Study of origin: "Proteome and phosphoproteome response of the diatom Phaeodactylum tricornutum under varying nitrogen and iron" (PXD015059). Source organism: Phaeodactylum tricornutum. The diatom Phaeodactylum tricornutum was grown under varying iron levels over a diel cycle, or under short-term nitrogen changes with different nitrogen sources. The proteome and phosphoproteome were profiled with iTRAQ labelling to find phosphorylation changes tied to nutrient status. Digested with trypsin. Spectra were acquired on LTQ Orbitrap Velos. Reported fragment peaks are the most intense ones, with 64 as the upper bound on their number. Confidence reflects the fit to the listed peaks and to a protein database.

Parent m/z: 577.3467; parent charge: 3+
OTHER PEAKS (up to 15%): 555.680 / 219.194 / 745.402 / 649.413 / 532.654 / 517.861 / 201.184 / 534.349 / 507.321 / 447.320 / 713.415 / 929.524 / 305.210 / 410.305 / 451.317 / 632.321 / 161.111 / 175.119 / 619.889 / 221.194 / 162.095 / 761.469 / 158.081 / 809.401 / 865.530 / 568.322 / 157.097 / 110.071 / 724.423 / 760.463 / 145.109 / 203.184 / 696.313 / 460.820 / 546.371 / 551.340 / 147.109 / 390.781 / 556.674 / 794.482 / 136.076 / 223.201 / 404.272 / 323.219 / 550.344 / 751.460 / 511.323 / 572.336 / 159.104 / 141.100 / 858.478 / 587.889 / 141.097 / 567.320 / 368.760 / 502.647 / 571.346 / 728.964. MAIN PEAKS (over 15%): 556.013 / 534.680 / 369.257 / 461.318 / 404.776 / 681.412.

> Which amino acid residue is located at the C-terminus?
Arginine, written R.

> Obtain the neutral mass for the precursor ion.
It comes to 1729.018 Da, via (m/z − 1.00728) × 3.

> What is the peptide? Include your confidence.
(+304.21)-K(+304.21)AILGM(+15.99)LM(+15.99)GR
Match confidence: very high
Close rivals: none

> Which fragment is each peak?
ion	m/z
y1	175.119
y6	696.313
y7	809.401
b1²⁺	369.257
b2²⁺	404.776
b3²⁺	461.318
b4²⁺	517.861
b5²⁺	546.371
b6²⁺	619.889
y7-CH4SO	745.402
y8-CH4SO	858.478
y9-CH4SO	929.524
precursor-CH4SO³⁺	556.013
precursor-H2O³⁺	571.346
tag ion	305.210

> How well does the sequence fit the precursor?
The mass error is -1.2 ppm, as the calculated m/z is 577.3474.

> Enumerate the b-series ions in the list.
b1, b2, b3, b4, b5 and b6.

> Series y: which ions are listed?
y1, y6 and y7.